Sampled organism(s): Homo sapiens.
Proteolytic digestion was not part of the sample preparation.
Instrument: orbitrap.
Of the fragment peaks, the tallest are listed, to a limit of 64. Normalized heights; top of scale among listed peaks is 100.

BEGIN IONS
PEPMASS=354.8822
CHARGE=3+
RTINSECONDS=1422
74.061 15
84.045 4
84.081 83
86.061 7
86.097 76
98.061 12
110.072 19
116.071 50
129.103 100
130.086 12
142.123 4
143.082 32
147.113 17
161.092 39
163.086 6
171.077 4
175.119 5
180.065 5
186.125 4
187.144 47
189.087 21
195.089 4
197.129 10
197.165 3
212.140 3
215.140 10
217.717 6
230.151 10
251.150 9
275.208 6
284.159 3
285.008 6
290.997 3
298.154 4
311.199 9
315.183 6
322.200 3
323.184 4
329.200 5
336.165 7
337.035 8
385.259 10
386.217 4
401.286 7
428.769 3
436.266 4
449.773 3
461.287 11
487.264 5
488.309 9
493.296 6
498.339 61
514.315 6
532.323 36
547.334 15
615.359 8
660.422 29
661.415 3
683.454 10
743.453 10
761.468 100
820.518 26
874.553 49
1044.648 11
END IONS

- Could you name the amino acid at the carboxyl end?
  It is lysine (K).

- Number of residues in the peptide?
  Residue count: 9.

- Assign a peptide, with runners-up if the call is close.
  STITKAWKK
Estimated confidence: 99%

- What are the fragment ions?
  74.061 y1(2+); 84.081 Imm-K-NH3; 86.097 Imm-L/I; 129.103 y1-H2O; 130.086 y1-NH3; 147.113 y1; 161.092 a2; 171.077 b2-H2O; 189.087 b2; 275.208 y2; 284.159 b3-H2O; 322.200 y5-NH3(2+); 386.217 int. KAW; 428.769 y7-H2O(2+); 461.287 y3; 487.264 int. TKAW; 488.309 y8(2+); 514.315 y4-H2O; 532.323 y4; 660.422 y5; 743.453 y6-H2O; 761.468 y6; 874.553 y7

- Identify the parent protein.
  Tigger transposable element-derived protein 2 (TIGD2, Q4W5G0), residues 379 to 387.